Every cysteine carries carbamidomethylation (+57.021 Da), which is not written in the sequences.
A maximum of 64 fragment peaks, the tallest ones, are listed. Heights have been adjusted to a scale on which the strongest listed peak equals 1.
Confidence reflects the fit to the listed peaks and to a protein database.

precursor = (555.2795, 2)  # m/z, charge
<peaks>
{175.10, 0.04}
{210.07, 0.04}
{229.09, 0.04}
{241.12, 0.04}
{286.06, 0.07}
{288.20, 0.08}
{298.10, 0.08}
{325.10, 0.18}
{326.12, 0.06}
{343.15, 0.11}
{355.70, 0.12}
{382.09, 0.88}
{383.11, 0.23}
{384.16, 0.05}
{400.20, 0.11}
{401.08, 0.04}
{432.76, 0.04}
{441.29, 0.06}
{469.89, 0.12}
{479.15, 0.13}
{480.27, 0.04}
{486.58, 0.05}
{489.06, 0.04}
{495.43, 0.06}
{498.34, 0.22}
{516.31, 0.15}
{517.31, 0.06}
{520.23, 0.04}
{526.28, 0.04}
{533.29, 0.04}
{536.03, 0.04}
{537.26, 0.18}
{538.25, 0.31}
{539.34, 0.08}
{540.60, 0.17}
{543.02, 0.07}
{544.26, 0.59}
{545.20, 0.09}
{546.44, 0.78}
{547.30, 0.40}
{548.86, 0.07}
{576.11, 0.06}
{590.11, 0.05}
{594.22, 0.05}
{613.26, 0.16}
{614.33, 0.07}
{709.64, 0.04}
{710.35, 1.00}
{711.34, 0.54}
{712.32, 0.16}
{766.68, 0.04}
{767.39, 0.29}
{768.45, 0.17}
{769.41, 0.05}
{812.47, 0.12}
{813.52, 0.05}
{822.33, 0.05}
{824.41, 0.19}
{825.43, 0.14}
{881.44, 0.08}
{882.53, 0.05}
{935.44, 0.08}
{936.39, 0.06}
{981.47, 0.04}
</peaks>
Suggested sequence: GGGGGGGPPPMLR
Posterior probability: 0.99
Modifications: none | Precursor mass error: -0.3 ppm | Matched intensity: 65% | Cleavages seen: 9 of 12 | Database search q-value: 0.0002 | Species: Chlamydomonas reinhardtii | Neutral mass: 1108.544 Da | Order not fixed by the main ion series: P10-M11
Peak labels: [(175.10, "y1"), (229.09, "b4"), (286.06, "b5"), (288.20, "y2"), (325.10, "b6-H2O"), (343.15, "b6"), (355.70, "y6²⁺"), (382.09, "b7-H2O"), (383.11, "b7-H2O M+1"), (400.20, "b7"), (401.08, "b7 M+1"), (441.29, "y9²⁺"), (469.89, "y10²⁺"), (479.15, "b8-H2O"), (480.27, "b8-H2O M+1"), (498.34, "y11²⁺ or y4-H2O"), (516.31, "y4"), (517.31, "y4 M+1"), (546.44, "parent-H2O²⁺"), (594.22, "b9"), (613.26, "y5"), (614.33, "y5 M+1"), (710.35, "y6"), (711.34, "y6 M+1"), (767.39, "y7"), (768.45, "y7 M+1"), (822.33, "b11"), (824.41, "y8"), (881.44, "y9"), (882.53, "y9 M+1"), (935.44, "b12")]

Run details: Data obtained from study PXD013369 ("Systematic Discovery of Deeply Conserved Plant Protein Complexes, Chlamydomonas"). The sample was prepared from Chlamydomonas reinhardtii. Sample details: run type: fraction series; strain: UTEX 2337 (cell wall-less); material: whole cells; extract: nuclear extract (CelLytic PN kit); method: size exclusion fractionation (BioSep-SEC-s4000), Orbitrap Fusion; fraction: 14. The digestion used trypsin. Expect fragment mass errors of up to 0.5 m/z.